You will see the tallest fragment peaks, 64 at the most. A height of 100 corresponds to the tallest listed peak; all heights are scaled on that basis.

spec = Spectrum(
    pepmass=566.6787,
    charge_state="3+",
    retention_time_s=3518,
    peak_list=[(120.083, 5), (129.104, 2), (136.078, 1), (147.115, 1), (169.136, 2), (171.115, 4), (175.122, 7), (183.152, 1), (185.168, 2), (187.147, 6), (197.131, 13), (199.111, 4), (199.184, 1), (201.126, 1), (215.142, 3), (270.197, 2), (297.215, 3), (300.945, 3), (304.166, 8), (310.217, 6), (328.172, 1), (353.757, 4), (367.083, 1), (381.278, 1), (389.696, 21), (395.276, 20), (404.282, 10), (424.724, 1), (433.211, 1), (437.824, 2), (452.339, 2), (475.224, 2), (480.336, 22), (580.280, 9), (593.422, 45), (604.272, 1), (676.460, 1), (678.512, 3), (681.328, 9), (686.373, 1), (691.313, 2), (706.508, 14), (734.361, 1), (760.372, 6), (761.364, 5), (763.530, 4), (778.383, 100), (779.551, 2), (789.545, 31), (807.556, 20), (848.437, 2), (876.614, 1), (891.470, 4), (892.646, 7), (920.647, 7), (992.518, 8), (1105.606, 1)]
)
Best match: RIPIIITIPTFEER [0.99]
PTMs: none
Elemental formula: C79H132N20O21
Monoisotopic mass: 1696.9876 Da
Share of listed intensity explained: 91%
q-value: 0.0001
Protein match: Putative transcriptional regulator (NifA/NtrC family), LevR (BTBSAS_40058, A0A1D2KTN0)
Protein positions: 279-292
Order not fixed by the main ion series: R1-I2, P3-I4
Assignments:
- 120.083: imm(F)
- 171.115: internal PT-CO
- 175.122: y1
- 187.147: internal IT-CO
- 197.131: internal IT-H2O
- 199.111: internal PT
- 215.142: internal IT
- 270.197: b2
- 297.215: b5^2+
- 304.166: y2
- 353.757: b6^2+
- 389.696: y6^2+
- 395.276: b7-H2O^2+
- 404.282: b7^2+
- 433.211: y3
- 452.339: a4
- 475.224: internal PTFE
- 480.336: b4
- 580.280: y4
- 593.422: b5
- 604.272: internal PTFEE
- 678.512: a6
- 681.328: y5
- 706.508: b6
- 760.372: y6-H2O
- 761.364: y6-NH3
- 778.383: y6
- 789.545: b7-H2O
- 807.556: b7
- 891.470: y7
- 892.646: a8
- 920.647: b8
- 992.518: y8
- 1105.606: y9

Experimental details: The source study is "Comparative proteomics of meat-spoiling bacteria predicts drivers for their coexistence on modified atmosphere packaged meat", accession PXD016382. Sample conditions: material: bacterial cells; medium: meat simulation medium; time: exponential growth phase. Digested with trypsin. Instrument used: Q Exactive HF-X. Fragmentation used: HCD.